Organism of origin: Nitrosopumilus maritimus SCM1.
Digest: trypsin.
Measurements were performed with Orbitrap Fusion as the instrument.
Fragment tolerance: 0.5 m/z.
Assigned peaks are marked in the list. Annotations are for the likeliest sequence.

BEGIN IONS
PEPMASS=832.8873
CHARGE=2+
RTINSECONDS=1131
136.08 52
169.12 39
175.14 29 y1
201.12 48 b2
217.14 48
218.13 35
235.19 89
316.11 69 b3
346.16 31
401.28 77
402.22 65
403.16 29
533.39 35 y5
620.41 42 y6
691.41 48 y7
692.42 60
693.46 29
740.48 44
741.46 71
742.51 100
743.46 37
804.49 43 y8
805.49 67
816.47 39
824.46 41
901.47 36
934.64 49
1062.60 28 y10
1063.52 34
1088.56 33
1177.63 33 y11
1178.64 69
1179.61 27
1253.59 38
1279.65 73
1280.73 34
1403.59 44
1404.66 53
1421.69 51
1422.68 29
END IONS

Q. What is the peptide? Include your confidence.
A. AEDATDEEIASSTGLR
Confidence in the match: very high

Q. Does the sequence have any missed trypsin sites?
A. Missed sites: 0.